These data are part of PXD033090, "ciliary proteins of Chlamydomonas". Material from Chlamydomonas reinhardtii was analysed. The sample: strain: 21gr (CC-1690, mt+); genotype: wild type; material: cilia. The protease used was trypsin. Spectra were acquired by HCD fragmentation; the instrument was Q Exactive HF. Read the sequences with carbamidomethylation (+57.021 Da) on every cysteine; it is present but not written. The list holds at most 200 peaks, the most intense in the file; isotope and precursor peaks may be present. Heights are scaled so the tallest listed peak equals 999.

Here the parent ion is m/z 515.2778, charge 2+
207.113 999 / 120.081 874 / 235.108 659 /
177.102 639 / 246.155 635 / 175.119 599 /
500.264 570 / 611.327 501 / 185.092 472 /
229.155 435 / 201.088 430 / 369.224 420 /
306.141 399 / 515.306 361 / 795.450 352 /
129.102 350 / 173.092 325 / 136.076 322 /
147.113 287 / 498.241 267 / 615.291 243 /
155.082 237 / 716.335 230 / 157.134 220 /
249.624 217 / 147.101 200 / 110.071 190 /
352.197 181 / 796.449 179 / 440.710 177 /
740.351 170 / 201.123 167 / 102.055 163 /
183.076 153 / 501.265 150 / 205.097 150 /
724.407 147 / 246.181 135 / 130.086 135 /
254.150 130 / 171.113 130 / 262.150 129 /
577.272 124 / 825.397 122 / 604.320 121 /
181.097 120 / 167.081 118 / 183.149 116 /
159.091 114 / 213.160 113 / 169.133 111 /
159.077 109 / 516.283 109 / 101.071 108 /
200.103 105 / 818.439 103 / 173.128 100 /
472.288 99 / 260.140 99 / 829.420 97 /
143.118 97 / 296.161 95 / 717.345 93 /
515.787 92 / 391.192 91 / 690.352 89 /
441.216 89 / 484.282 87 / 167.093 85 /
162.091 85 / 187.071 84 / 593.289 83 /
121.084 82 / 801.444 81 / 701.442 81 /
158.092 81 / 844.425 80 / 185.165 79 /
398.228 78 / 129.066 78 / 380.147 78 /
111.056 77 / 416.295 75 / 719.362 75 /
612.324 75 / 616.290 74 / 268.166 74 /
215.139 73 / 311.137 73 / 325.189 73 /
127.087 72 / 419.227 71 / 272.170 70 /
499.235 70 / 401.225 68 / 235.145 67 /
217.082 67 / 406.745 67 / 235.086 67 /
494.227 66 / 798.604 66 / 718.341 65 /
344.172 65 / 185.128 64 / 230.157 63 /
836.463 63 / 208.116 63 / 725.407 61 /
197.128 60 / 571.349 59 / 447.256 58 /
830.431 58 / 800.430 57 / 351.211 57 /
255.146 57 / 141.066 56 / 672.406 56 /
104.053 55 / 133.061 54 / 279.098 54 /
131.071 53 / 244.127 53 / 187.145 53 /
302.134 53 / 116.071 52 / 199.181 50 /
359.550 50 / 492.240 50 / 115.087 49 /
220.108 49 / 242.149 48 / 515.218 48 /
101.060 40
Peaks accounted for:
y1 175.119
y2 246.155
y4 498.241
y4 2+ 249.624
y5 611.327
y6 724.407
y7 795.450
y7 2+ 398.228
b2 235.108
b3 306.141
b4 419.227
y1-NH3 158.092
a2 207.113
immonium H 110.071
immonium F 120.081
immonium F 13C 121.084
a2 13C 208.116
y5 13C 612.324
y6 13C 725.407
y7 13C 796.449
Peptide candidates:
1. SFAILHDAR - near certain, 99%
PTMs: none; Elemental formula: C46H72N14O13; Monoisotopic mass: 1028.5403 Da; Precursor error: +0.7 ppm; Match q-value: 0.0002; Protein's organism: Chlamydomonas reinhardtii; Measured neutral mass: 1028.541 Da; Residues whose order the peaks leave open: S1-F2, H6-D7
Further peaks fit a co-eluting peptide: EALTDMPPR (2+), giving b2 201.088, y2 272.170, y3 369.224, y4 500.264, y5 615.291, y6 716.335, y7 829.420